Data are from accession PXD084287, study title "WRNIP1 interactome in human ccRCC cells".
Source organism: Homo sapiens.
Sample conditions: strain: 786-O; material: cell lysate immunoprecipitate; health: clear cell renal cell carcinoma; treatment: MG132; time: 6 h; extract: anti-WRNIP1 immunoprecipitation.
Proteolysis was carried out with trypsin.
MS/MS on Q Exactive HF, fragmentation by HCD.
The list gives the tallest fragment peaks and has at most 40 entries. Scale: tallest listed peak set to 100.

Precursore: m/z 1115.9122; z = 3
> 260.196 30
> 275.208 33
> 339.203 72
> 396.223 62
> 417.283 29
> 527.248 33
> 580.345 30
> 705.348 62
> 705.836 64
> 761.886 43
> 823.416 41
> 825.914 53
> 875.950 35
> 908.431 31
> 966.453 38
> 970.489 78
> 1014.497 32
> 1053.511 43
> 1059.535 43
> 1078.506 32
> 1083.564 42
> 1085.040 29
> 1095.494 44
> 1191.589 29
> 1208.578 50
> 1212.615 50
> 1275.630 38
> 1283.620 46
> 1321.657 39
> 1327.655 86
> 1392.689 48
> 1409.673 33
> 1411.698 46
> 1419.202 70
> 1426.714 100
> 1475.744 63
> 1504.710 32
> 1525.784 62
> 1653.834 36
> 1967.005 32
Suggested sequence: GLPQLGTLGAGNHYAEIQVVDEIFNEYAAKK
Reliability: 99%
Other possibilities: none
Elemental formula: C151H233N39O47; Error: +3.2 ppm; Intensity explained: 55%; Backbone bonds with an ion: 15 of 30; Residues whose order the peaks leave open: G1-Q4, G6-L8, G9-Y14, A15-I17, N25-E26
Assignments: y12 1426.714; y11 1327.655; y8 970.489; LPQ internal 339.203; y26(2+) 1419.202; y27(2+) 1475.744; y13 1525.784; b4 396.223; y12-17(2+) 705.348; y10 1212.615; y23(2+) 1283.620; y9 1083.564; y7 823.416; y14 1653.834; y12-17 1409.673; y2 275.208; y17 1967.005; y5 580.345; y4 417.283